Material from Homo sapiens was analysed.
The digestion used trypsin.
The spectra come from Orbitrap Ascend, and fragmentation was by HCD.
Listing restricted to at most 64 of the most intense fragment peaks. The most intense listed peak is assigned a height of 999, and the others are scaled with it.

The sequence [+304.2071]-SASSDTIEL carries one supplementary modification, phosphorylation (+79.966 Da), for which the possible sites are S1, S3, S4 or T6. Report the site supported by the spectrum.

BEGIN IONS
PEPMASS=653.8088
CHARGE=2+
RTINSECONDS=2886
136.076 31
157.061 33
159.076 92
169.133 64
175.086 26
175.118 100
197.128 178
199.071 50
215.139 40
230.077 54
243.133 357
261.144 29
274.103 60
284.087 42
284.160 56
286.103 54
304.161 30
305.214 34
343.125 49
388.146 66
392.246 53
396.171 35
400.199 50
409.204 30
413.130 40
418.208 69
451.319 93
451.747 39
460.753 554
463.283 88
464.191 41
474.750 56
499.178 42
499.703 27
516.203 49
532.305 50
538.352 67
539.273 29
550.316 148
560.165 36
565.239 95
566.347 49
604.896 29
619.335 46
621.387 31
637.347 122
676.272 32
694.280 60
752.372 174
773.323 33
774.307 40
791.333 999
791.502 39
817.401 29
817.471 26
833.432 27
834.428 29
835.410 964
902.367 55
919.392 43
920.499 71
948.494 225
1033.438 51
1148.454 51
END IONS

The modified site is T6, giving [+304.2071]-SASSDT[+79.9663]IEL. The signal assigned to b4 at 637.347 and b5 at 752.372 is compatible with T6 and not with S4. Take b3 at 550.316, b4 at 637.347 and b5 at 752.372: this evidence fits T6 and not S3. The ion evidence from b3 at 550.316, b4 at 637.347 and b5 at 752.372 matches a modified T6 and not a modification on S1.

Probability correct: 0.99
Matched peaks: {"835.41": "b6-H3PO4", "243.13": "y2-H2O", "948.49": "b7-H3PO4", "752.37": "b5", "550.32": "b3", "637.35": "b4", "463.28": "b2", "392.25": "b1", "532.31": "b3-H2O", "619.34": "b4-H2O", "305.21": "intact tag", "261.14": "y2", "817.40": "y8-H3PO4"}